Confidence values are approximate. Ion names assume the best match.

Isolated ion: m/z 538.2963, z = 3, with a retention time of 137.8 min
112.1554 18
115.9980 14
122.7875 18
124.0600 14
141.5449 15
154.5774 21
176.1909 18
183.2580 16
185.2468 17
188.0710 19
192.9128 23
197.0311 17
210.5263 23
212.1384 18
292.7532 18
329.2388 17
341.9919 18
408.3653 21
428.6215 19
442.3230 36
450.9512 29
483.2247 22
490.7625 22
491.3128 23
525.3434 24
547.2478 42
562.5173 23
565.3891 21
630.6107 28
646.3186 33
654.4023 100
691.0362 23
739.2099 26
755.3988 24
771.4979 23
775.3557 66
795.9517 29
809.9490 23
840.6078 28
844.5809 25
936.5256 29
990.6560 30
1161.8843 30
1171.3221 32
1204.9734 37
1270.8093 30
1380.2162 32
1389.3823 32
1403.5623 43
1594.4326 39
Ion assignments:
  547.25 y4
  646.32 y5
  775.36 y6
  329.24 b1
  442.32 b2
  654.40 b4
ID: [TMT6plex]-VIPDALEVENER
Match probability: 0.99
Modified residues: a TMT 6/10/11-plex tag on the N-terminus
Formula: C67[13C]4H118N17[15N]O24
Precursor mass error: -0.0 ppm
Cleavages seen: 6 of 11
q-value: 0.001
Protein match: Lethal(2) giant larvae protein (MGAL_10B072131, A0A8B6C4P6)
Protein positions: 462-473
Species: Mytilus galloprovincialis
Measured neutral mass: 1611.867 Da

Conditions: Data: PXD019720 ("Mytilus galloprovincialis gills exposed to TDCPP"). The sample was sourced from Mytilus galloprovincialis. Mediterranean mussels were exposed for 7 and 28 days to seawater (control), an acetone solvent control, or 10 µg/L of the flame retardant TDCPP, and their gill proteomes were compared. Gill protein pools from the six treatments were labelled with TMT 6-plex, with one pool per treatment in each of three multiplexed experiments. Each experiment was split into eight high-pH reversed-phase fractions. Recorded for this sample: run type: fraction series; material: gills; mixed conditions: control, solvent control (acetone) and TDCPP 10 µg/L at 7 and 28 days; extract: high pH reversed-phase peptide fraction; fraction: fraction 2. Protease: trypsin. For these measurements the instrument was LTQ Orbitrap Elite.